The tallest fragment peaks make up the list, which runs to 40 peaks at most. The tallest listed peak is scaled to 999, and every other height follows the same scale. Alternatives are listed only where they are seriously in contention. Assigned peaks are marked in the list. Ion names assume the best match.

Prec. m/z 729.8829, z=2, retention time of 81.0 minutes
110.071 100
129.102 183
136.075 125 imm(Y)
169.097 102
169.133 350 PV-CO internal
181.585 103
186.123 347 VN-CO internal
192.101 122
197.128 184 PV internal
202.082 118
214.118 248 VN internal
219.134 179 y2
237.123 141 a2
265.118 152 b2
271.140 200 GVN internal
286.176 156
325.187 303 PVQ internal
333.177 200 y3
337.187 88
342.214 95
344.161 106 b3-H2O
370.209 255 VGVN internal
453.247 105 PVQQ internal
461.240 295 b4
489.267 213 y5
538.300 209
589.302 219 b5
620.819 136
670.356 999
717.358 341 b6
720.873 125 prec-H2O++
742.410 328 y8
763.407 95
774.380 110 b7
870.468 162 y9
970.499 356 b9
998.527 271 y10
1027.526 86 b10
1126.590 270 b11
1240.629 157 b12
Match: YTPVQQGPVGVNVT
How sure: 0.99
Calculated mass: 1457.7514 Da; Precursor error: -0.1 ppm; Share of listed intensity explained: 70%; Bonds covered: 9 of 13; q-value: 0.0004; Source protein: Filamin-A (FLNA, P21333); Position in protein: 937-950; Termini: one end was not made by the enzyme; Stretches of unproven order: Y1-T2, P3-V4, P8-V9, V13-T14

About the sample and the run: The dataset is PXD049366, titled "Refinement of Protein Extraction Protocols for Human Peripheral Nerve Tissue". Sample from Homo sapiens. Conditions of this sample: material: sural nerve tissue, fresh frozen; extract: RIPA buffer then 8 M urea, Bullet Blender; dose: 10000 µg tissue. Digestion of the proteins employed trypsin. Spectra were recorded on Orbitrap Eclipse using HCD fragmentation.